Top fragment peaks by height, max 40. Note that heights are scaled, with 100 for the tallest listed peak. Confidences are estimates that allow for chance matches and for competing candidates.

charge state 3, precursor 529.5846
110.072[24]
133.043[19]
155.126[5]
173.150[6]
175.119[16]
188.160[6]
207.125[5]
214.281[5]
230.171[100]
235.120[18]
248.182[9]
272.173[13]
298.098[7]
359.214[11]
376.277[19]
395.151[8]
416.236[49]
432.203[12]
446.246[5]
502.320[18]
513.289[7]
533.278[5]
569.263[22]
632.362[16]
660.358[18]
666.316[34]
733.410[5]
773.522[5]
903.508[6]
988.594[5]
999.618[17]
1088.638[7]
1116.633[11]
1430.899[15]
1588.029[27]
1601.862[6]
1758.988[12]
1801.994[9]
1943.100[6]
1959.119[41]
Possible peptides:
1) [TMT6plex]-EGPFTC[Carbamidomethyl]PHC[Carbamidomethyl]PR (high)
Calculated monoisotopic mass: 1585.7333 Da
Explained intensity: 56%
Bonds covered: 9 of 10
Protein match: Zinc finger protein 646 (ZNF646, O15015)
Organism: Homo sapiens
Observed mass: 1585.732 Da
Assigned peaks: H immonium 110.072, C(cam) immonium 133.043, y_1 175.119, intact tag 230.171, y_2 272.173, b_1 359.214, internal-C[Carbamidomethyl]PH 395.151, b_2 416.236, y_3 432.203, b_3 513.289, y_4 569.263, a_4 632.362, b_4 660.358, y_5 666.316

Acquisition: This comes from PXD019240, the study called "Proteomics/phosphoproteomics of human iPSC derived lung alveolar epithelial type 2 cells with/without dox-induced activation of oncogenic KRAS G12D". The sample originates from Homo sapiens. Recorded for this sample: strain: iPSC line with NKX2-1 GFP and SFTPC tdTomato reporters; material: iPSC-derived alveolar epithelial type 2 cells; genotype: doxycycline-inducible KRAS G12D in AAVS1; extract: whole proteome; tmt mix: doxycycline vs vehicle. Enzyme: trypsin. The mass spectrometer used for acquisition was Q Exactive HF-X. Charge deconvolution was applied to those fragments whose charge was readable.